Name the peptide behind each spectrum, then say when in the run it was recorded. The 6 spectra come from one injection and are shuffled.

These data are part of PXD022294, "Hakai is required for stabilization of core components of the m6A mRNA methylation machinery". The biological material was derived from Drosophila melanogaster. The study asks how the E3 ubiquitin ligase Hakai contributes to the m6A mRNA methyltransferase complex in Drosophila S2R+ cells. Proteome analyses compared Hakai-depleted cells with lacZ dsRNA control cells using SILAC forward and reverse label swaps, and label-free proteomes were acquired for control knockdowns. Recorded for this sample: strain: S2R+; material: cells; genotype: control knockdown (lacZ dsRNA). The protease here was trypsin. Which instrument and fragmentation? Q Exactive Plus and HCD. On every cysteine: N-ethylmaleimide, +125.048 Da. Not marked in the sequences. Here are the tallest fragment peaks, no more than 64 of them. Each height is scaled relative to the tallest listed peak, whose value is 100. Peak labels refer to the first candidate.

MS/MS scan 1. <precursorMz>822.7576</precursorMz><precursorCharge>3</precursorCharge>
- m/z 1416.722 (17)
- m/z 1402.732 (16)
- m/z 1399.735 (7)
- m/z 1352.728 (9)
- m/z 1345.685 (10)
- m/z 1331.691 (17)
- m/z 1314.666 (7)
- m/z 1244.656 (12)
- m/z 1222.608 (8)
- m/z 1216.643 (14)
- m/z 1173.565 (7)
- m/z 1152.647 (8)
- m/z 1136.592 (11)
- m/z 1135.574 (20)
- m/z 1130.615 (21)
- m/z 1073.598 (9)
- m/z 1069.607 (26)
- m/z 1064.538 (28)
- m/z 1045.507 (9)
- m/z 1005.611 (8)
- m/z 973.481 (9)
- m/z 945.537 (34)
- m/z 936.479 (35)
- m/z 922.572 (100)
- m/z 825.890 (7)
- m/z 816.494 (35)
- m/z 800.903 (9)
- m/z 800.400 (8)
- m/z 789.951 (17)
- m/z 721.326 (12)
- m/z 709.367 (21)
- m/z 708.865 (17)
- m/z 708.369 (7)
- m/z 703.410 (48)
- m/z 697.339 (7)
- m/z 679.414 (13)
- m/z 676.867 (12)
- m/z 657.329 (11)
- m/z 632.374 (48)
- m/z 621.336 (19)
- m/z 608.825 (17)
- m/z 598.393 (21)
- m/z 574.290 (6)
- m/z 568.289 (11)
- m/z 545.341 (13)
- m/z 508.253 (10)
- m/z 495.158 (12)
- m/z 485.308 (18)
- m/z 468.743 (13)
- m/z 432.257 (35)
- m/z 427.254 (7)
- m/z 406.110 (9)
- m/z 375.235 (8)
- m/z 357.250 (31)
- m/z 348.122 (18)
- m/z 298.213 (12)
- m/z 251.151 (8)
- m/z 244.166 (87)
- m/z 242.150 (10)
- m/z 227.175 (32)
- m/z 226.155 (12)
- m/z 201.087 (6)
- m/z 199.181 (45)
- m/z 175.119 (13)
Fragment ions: y1 +R (175.119), y3 +SL (375.235), y4 +G (432.257), y5 +L (545.341), y6 +S (632.374), y7 +A (703.410), y8 +L (816.494), y9 +E (945.537), y10 +Q (1073.598), y11 +G (1130.615), y12 +N (1244.656), y13 +S (1331.691), y14 +A (1402.732), b2 +HI (251.151), b4 +EQ (508.253), b5 +I (621.336), b6 +S (708.369), b8 +DI (936.479), b8++ (468.743), b9 +Q (1064.538), b10 +A (1135.574), b10++ (568.289), b11 +S (1222.608), b13++ +NG (697.339), b15++ +QE (825.890), y13-NH3 (1314.666), int. QI (242.150)
Sequences that fit:
1. HIEQISDIQASNGQELASLGSLR 99%
Probably co-isolated: LIAEM[+15.9949]M[+15.9949]PNILQLPK (2+, m/z 821.95): b2 (227.175), y2 (244.166), b3 (298.213), y3 (357.250), b4 (427.254), y4 (485.308), b5 (574.290), y5 (598.393), b6 (721.326), y8 (922.572), b9 (1045.507), y9 (1069.607), y10 (1216.643), y11 (1345.685), b12 (1399.735), y12 (1416.722)
Elution time: 160.8 minutes

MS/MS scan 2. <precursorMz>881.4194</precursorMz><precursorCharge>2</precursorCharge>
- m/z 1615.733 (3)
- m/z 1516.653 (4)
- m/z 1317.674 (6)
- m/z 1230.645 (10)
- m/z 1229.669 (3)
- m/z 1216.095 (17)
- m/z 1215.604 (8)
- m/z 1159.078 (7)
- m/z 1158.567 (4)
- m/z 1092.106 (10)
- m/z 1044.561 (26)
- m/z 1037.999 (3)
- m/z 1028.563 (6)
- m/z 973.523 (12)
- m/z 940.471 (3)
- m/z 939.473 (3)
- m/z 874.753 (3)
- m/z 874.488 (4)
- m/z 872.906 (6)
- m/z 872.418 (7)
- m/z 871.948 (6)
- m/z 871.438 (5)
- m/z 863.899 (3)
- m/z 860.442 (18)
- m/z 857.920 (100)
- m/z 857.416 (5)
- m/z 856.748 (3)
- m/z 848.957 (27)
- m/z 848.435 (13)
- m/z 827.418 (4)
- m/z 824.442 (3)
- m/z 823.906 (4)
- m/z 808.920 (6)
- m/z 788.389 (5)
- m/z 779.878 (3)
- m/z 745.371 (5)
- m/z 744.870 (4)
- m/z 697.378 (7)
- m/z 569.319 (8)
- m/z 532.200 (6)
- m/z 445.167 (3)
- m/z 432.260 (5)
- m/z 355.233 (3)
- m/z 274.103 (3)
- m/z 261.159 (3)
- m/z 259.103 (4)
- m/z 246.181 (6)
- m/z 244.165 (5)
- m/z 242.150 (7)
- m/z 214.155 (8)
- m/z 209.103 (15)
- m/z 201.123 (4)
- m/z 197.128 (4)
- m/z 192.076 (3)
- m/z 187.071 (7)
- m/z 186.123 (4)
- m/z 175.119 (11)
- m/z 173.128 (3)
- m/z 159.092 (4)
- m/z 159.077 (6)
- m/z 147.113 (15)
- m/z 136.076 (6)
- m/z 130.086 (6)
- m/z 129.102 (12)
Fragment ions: y1 +K (147.113), y2 +V (246.181), y3 +W (432.260), y4 +H (569.319), y5 +Q (697.378), y6 +Y (860.442), y7 +L (973.523), y8 +A (1044.561), y9 +W (1230.645), y10 +S (1317.674), y12++ +GN (744.870), y13++ +S (788.389), y14++ +A (823.906), b2 +DA (187.071), b3 +S (274.103), b5 +GN (445.167), b6 +S (532.200), b13 (1516.653), b14 +V (1615.733), y1-H2O (129.102), y1-NH3 (130.086), y13-NH3++ (779.878), a2 (159.077), p-H2O++ (872.418), p-NH3++ (872.906), int. SGN (259.103), immonium Y (136.076), immonium W (159.092), y12++ M+1 (745.371)
Sequences that fit:
1. DASGNSWALYQHWVK 99%
Elution time: 159.5 minutes

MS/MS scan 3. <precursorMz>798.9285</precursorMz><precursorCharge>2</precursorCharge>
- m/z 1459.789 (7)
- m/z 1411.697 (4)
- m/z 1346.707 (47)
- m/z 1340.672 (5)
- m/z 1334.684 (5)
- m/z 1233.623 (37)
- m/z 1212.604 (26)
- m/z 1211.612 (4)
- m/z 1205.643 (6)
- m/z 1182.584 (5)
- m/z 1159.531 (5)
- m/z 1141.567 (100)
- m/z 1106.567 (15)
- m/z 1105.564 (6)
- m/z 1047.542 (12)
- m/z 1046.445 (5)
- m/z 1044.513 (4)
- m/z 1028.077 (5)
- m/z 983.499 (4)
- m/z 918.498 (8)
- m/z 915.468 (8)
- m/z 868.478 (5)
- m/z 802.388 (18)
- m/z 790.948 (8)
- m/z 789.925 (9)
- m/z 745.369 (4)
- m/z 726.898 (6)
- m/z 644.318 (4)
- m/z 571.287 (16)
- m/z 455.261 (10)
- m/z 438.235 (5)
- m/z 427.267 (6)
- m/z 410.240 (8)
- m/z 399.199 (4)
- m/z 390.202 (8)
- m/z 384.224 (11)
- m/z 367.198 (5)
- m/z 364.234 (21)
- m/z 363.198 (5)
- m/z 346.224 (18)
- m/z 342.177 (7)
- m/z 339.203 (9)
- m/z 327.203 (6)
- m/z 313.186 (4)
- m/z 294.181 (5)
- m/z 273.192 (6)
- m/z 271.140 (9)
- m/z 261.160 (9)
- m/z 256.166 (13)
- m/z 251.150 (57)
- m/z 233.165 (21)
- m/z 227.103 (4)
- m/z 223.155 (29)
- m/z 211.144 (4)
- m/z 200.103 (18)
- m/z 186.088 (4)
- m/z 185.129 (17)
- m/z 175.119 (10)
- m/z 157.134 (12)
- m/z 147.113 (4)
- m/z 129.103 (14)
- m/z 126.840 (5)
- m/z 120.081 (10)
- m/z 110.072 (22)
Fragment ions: y1 +R (175.119), y3 +TS (363.198), y8 (918.498), y9 +E (1047.542), y10 +W (1233.623), y11 +I (1346.707), y12 +L (1459.789), b2 +HL (251.150), b3 +I (364.234), b3-H2O (346.224), a2 (223.155), p-H2O++ (789.925), immonium H (110.072)
Sequences that fit:
1. HLIWENSQLLTSR 99%
Elution time: 138.8 minutes

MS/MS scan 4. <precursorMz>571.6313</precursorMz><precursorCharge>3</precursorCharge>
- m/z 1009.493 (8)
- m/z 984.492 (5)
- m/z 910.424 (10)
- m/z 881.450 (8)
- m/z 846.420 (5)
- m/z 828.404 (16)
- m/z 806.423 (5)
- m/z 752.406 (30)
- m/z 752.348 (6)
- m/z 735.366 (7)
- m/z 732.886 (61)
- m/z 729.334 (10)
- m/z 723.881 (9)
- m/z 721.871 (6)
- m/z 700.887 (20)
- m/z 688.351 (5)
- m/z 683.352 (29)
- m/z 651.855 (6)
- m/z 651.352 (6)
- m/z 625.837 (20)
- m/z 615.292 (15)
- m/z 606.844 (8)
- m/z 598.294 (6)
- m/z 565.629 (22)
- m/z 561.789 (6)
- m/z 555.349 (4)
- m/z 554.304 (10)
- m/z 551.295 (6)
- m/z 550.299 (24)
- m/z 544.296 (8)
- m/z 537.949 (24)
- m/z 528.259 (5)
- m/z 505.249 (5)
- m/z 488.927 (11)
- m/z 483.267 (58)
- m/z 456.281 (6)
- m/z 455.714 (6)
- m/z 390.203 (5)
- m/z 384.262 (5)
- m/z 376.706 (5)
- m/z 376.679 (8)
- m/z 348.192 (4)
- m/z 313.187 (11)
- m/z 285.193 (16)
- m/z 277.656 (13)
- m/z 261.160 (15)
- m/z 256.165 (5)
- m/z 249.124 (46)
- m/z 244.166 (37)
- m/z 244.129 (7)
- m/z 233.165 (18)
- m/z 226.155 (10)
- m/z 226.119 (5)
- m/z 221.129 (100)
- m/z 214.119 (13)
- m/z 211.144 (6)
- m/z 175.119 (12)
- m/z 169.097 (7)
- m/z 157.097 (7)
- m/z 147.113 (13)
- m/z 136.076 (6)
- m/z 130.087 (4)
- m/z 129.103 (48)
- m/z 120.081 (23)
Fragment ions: y1 +K (147.113), y2 +P (244.166), y4 +M[+15.9949]H (528.259), y5 +S (615.292), y6 +H (752.348), y6++ (376.679), y8 +SA (910.424), y8++ (455.714), y9 +V (1009.493), y9++ (505.249), y10++ +L (561.789), y11++ +K (625.837), y12++ +D (683.352), y13++ +V (732.886), y13+++ (488.927), y14++ +F (806.423), y14+++ (537.949), b2 +TF (249.124), b3 +V (348.192), b13++ (735.366), y1-H2O (129.103), y1-NH3 (130.087), y2-H2O (226.155), y5-CH4SO (551.295), y6-CH4SO (688.351), y8-CH4SO (846.420), y12-CH4SO++ (651.352), y13-CH4SO++ (700.887), y13-H2O++ (723.881), a2 (221.129), p-CH4SO+++ (550.299), p-H2O+++ (565.629), int. DK (244.129), int. VDKL (456.281), immonium F (120.081), y12-CH4SO++ M+1 (651.855)
Sequences that fit:
1. TFVDKLVSAHSM[+15.9949]HPK 99%
Elution time: 87.7 minutes

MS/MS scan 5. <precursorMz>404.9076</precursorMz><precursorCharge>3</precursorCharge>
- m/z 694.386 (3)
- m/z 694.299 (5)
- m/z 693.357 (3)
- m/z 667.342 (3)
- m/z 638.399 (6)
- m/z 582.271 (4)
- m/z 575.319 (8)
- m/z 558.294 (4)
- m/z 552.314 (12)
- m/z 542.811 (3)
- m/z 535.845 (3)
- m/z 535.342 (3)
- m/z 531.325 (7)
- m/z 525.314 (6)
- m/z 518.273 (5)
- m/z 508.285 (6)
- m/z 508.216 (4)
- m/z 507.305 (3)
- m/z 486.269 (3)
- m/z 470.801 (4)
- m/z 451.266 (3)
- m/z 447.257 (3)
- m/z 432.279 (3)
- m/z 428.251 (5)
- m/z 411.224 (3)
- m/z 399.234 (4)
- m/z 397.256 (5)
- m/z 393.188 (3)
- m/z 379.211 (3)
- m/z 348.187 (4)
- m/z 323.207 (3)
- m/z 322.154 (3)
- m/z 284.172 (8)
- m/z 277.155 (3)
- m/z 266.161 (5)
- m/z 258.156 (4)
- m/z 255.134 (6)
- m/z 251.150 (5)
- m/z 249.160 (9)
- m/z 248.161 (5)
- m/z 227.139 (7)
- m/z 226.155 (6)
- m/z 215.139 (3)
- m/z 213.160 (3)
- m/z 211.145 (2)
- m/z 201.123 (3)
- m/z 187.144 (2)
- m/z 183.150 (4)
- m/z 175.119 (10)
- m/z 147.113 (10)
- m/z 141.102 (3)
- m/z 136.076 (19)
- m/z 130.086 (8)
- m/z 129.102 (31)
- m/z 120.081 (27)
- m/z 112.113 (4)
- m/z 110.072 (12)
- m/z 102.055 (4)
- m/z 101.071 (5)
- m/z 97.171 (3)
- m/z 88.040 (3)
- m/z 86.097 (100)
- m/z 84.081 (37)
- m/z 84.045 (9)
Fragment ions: y1 +K (147.113), y2 +H (284.172), y3 +L (397.256), y4 +Q (525.314), y5 +L (638.399), y8++ +DAF (486.269), y9++ +L (542.811), b4 (428.251), b5 +F (575.319), y1-H2O (129.102), y1-NH3 (130.086), y2-H2O (266.161), y4-H2O (507.305), y4-NH3 (508.285), b4-NH3 (411.224), b5-NH3 (558.294), p-NH3+++ (399.234), int. LH (251.150), int. QLH (379.211), immonium Q-NH3 (84.045), immonium K-NH3 (84.081), immonium L/I (86.097), immonium D (88.040), immonium Q (101.071), immonium H (110.072), immonium F (120.081)
Sequences that fit:
1. KLDAFLQLHK 99%
Elution time: 106.2 minutes

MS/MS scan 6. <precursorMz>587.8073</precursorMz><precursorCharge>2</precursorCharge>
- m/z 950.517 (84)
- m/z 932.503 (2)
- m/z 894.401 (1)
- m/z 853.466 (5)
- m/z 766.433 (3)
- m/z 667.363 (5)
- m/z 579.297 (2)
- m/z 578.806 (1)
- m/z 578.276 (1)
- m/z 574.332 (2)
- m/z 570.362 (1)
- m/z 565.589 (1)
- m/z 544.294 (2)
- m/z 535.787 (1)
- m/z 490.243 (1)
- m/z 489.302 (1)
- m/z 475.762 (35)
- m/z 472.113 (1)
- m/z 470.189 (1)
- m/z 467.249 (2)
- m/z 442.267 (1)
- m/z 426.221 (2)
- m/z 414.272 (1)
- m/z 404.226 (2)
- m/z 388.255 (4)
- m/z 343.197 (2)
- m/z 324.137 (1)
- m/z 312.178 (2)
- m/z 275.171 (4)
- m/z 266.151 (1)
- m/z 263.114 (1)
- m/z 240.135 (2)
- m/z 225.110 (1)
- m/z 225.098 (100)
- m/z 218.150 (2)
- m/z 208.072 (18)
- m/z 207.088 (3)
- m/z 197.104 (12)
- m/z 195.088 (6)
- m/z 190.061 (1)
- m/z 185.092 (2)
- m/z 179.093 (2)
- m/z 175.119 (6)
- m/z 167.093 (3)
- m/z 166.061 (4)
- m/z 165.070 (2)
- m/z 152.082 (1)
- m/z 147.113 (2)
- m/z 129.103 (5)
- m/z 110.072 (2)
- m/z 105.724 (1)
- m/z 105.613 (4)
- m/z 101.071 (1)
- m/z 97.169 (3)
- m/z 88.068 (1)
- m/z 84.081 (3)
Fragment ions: y1 +R (175.119), y2 +H (312.178), y3 +N (426.221), y5 +QL (667.363), y6 +V (766.433), y7 +S (853.466), y8 +P (950.517), y8++ (475.762), y9++ +H (544.294), b2 +SH (225.098), y8-H2O (932.503), y8-NH3++ (467.249), b2-H2O (207.088), b5-H2O (490.243), a2 (197.104), p-H2O++ (578.806), p-NH3++ (579.297), int. PS (185.092), immonium Q (101.071), immonium H (110.072)
Sequences that fit:
1. SHPSVQLNHR 99%
Elution time: 26.7 minutes